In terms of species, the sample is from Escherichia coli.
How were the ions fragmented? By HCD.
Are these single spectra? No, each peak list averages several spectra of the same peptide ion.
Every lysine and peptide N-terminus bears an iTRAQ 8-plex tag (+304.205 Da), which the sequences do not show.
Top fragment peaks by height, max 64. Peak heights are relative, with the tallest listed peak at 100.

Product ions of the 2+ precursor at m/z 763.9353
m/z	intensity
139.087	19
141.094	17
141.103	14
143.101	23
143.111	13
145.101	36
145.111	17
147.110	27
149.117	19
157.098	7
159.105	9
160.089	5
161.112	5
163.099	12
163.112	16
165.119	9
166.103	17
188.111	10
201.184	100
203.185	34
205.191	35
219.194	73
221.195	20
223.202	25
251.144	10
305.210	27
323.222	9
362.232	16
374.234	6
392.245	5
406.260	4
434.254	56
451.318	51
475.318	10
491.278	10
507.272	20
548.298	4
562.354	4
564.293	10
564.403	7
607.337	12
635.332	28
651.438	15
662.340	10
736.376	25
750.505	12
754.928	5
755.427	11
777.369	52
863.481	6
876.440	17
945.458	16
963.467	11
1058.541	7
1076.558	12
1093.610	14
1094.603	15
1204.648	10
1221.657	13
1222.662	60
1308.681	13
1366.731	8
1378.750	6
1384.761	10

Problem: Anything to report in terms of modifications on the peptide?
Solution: No modification to report.

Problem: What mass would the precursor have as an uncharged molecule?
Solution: 1525.856 Da, which is the difference m/z − 1.00728 multiplied by 2.

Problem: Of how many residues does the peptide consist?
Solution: Number of residues: 9.

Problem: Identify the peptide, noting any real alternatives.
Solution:
- EGGNDVSLK (confident, 99%)

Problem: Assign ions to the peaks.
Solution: [(305.210, "intact tag"), (406.260, "a1"), (434.254, "b1"), (451.318, "y1"), (491.278, "b2"), (548.298, "b3"), (564.403, "y2"), (651.438, "y3"), (662.340, "b4"), (750.505, "y4"), (754.928, "prec-H2O^2+"), (755.427, "prec-NH3^2+"), (777.369, "b5"), (876.440, "b6"), (945.458, "b7-H2O"), (963.467, "b7"), (1058.541, "b8-H2O"), (1076.558, "b8"), (1093.610, "y8"), (1094.603, "y8 13C")]

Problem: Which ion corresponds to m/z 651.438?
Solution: m/z 651.438 is due to y3, that is, the last 3 residues (SLK), charge 1+.